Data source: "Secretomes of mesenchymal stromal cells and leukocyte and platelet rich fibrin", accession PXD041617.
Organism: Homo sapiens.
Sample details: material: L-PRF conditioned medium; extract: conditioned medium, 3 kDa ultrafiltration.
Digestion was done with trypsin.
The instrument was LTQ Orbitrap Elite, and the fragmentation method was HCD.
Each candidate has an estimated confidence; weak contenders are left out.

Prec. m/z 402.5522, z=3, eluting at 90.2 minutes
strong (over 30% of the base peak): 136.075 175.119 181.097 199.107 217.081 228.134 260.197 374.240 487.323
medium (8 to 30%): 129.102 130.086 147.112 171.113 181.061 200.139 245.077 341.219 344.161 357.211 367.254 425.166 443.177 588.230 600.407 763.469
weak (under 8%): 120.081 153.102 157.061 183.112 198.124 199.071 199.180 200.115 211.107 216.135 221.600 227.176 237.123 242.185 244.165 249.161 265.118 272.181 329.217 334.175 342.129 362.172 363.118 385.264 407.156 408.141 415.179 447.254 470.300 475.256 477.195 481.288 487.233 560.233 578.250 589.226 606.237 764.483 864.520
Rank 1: DEPTYILNIK
Certainty: near certain, 99%
Mods: none
Molecular formula: C55H88N12O18
Mass error: +0.7 ppm
Intensity explained: 83%
Cleavages seen: 8 of 9
Protein match: Apolipoprotein B-100 (APOB, P04114)
Neutral mass: 1204.635 Da
Fragment matches: y1-H2O = 129.102, y1-NH3 = 130.086, Y immonium = 136.075, y1 = 147.112, int PT-CO = 171.113, int PT-H2O = 181.097, int PT = 199.107, int IL-CO = 199.180, int LN-CO = 200.139, a2 = 217.081, int IL = 227.176, int LN = 228.134, int TY-CO = 237.123, y2-H2O = 242.185, y4++ = 244.165, b2 = 245.077, y2 = 260.197, int TY = 265.118, int ILN = 341.219, b3 = 342.129, int PTY-H2O = 344.161, y3-NH3 = 357.211, int PTY = 362.172, y3 = 374.240, a4 = 415.179, b4-H2O = 425.166, b4 = 443.177, y4-NH3 = 470.300, int PTYI = 475.256, y8++ = 481.288, y4 = 487.323, b5-H2O = 588.230, y5 = 600.407, b5 = 606.237, y6 = 763.469, y7 = 864.520